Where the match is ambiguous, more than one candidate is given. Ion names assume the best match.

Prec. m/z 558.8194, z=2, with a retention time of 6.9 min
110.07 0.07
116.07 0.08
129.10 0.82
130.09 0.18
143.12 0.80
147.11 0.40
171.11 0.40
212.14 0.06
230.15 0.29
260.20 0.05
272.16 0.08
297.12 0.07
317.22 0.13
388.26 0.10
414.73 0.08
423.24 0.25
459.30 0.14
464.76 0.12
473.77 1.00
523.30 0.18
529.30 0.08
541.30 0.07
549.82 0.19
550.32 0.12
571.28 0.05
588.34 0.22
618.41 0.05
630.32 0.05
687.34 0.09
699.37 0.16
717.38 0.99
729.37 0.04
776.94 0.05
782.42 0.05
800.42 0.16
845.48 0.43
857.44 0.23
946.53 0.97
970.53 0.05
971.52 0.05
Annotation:
mz,ion
473.77,y9^2+
717.38,y7
946.53,y9
129.10,y1-18
143.12,a2
845.48,y8
147.11,y1
171.11,b2
230.15,y5^2+
423.24,y8^2+
857.44,b9
588.34,y6
549.82,prec-18^2+
130.09,y1-17
523.30,y10^2+
800.42,b8
699.37,y7-18
459.30,y5
317.22,y3
464.76,y9-18^2+
388.26,y4
272.16,b3
414.73,y8-17^2+
970.53,b10
260.20,y2
What it could be:
1. AVTKEEAAGIK	firm
Formula: C48H85N13O17
Calculated monoisotopic mass: 1115.6186 Da
Precursor error: +5.0 ppm
Share of listed intensity explained: 90%
Cleavages seen: 10 of 10
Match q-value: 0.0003
Precursor neutral mass: 1115.624 Da
Cleavage: one end was not made by the enzyme
Order taken from the database: none

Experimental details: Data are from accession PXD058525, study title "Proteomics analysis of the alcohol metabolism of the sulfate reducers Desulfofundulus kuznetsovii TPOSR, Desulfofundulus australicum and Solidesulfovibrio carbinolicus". Recorded for this sample: material: cells; genotype: wild type; treatment: electron donor: ethanol; dose: 20 mM; medium: sulfate basal medium with cobalt and vitamin B12; time: mid-exponential phase. Protein digestion was performed with trypsin. Acquisition details: instrument Orbitrap Exploris 480, fragmentation HCD.